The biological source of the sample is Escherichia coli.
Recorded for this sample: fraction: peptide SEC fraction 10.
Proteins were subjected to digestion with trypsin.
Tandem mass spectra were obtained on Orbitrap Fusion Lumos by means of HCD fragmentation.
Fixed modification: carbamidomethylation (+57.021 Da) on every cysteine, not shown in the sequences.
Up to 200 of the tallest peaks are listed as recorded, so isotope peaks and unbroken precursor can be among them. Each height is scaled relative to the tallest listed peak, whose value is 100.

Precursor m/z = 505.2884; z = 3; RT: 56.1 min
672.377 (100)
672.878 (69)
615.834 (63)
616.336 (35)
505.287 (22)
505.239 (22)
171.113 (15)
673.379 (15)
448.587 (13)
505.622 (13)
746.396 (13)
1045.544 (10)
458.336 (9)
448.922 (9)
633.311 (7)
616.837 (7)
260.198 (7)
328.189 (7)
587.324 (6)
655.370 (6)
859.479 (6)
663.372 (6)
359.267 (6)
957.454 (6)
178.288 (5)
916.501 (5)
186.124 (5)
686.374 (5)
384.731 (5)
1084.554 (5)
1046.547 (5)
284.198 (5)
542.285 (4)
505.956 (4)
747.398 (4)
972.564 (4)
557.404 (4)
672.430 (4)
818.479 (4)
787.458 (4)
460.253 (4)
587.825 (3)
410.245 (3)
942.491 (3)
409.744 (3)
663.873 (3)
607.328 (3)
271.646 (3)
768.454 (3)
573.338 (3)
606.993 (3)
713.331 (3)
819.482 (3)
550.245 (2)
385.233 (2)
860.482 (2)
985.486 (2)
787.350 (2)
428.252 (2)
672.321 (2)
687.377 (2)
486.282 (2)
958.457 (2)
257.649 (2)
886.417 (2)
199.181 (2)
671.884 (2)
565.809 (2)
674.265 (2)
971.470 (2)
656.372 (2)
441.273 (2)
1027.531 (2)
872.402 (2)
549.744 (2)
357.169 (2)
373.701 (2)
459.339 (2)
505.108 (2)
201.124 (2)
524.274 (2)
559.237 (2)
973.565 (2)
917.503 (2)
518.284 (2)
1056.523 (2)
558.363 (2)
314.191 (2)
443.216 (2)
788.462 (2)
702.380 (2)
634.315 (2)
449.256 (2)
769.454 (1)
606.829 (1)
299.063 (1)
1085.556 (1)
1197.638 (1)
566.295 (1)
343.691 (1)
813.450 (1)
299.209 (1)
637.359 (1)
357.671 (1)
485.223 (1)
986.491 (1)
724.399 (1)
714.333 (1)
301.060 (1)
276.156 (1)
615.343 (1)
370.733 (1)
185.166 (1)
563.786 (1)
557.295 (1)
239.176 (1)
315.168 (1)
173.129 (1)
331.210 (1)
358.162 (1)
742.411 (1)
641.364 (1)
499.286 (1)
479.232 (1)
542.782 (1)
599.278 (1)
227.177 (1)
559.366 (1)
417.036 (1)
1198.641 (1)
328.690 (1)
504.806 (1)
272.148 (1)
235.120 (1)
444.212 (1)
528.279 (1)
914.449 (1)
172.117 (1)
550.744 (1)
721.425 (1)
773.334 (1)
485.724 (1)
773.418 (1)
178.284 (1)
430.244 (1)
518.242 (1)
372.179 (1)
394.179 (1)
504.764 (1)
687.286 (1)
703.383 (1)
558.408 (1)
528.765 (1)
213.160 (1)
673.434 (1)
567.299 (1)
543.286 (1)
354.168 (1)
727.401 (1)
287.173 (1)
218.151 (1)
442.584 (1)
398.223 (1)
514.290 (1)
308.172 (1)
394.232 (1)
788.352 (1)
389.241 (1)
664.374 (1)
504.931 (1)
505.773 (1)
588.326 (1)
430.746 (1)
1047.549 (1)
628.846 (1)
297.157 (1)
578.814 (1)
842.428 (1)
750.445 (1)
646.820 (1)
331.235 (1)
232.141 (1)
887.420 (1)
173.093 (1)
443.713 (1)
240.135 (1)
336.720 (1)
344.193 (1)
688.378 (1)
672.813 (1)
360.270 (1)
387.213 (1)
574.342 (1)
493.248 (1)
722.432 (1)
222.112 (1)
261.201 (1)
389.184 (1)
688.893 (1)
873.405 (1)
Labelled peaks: 672.377 = y12^2, 672.878 = y12^2 13C, 615.834 = y11^2, 616.336 = y11^2 13C, 505.287 = p^3, 171.113 = b2, 673.379 = y12^2 13C2, 448.587 = y12^3, 505.622 = p^3 13C, 1045.544 = y9, 458.336 = y4, 448.922 = y12^3 13C, 616.837 = y11^2 13C2, 260.198 = y2, 587.324 = y10^2, 663.372 = y12-18^2, 359.267 = y3, 957.454 = b9, 916.501 = y8, 186.124 = int GK, 1046.547 = y9 13C, 284.198 = b3, 505.956 = p^3 13C2, 557.404 = y5, 672.430 = y6, 787.458 = y7, 587.825 = y10^2 13C, 663.873 = y12-18^2 13C, 428.252 = int IGKE, 486.282 = y13^3, 958.457 = b9 13C, 199.181 = int LI-28, 1027.531 = y9-18, 459.339 = y4 13C, 917.503 = y8 13C, 1056.523 = b10, 788.462 = y7 13C, 449.256 = y12^3 13C2, 606.829 = y11-18^2, 299.209 = int IGK, 185.166 = int VI-28, 315.168 = int GKE, 499.286 = p-18^3, 479.232 = b9^2, 227.177 = int LI, 444.212 = int GKEE, 172.117 = b2 13C, 558.408 = y5 13C, 528.765 = b10^2, 213.160 = int VI, 727.401 = b7, 394.232 = y7^2, 664.374 = y12-18^2 13C2, 588.326 = y10^2 13C2, 1047.549 = y9 13C2, 297.157 = int GKE-18, 578.814 = y10-17^2, 842.428 = b8, 336.720 = y6^2, 360.270 = y3 13C, 261.201 = y2 13C
Peptide: GLIGKEEDDVVVIK (prob. 99%)
Modifications: none; Molecular formula: C67H116N16O23; Explained intensity: 65%; Backbone bonds with an ion: 12 of 13; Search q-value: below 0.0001; Protein's organism: Escherichia coli; Order taken from the database: I13-K14